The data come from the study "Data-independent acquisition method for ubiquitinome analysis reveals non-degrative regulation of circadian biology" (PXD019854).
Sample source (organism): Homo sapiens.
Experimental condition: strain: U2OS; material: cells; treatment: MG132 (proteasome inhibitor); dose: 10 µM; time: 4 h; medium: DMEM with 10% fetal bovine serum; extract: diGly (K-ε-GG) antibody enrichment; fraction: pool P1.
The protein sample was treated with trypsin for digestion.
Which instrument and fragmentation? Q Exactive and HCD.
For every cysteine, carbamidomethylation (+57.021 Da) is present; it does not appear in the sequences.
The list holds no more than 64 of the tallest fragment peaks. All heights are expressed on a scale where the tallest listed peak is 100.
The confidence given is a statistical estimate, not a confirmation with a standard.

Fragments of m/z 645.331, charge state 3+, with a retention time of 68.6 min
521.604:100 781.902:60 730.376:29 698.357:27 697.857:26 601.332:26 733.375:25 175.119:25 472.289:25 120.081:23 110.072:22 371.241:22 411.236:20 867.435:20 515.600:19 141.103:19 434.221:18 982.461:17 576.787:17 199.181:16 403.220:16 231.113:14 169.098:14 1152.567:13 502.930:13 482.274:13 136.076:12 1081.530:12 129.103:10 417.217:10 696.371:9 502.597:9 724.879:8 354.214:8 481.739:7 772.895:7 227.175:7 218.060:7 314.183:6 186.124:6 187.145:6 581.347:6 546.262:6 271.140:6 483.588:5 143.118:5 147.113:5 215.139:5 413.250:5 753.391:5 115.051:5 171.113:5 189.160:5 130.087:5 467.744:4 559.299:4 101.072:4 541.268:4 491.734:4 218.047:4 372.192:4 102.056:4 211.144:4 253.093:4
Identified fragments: 101.072 immonium Q, 102.056 immonium E, 110.072 immonium H, 120.081 immonium F, 141.103 PA-CO internal, 143.118 AV-CO internal, 169.098 PA internal, 171.113 AV internal, 175.119 y1, 186.124 y3(2+), 211.144 LP internal, 231.113 a2, 253.093 DH internal, 314.183 AK(gg) internal, 354.214 y3-NH3, 371.241 y3, 372.192 b3, 411.236 PAK(gg) internal, 413.250 K(gg)AV internal, 434.221 y7(2+), 472.289 y4, 482.274 PAK(gg)A internal, 491.734 y8(2+), 521.604 y13(3+), 541.268 y9(2+), 559.299 y14(3+), 576.787 y10(2+), 601.332 y5, 696.371 PAK(gg)AVD internal, 697.857 y11(2+), 698.357 y11(2+) M+1, 730.376 y6, 733.375 y12(2+), 772.895 y13-H2O(2+), 781.902 y13(2+), 867.435 y7, 982.461 y8, 1081.530 y9, 1152.567 y10
Peptide call: (pyro)-QFLPAK(gg)AVDHEETPVR [firm]
PTMs: cyclisation to pyroglutamate on the N-terminus and a diglycine remnant of ubiquitin on K6
Monoisotopic mass: 1932.9694 Da
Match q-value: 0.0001
Measured neutral mass: 1932.971 Da
Stretches of unproven order: Q1-F2, P14-V15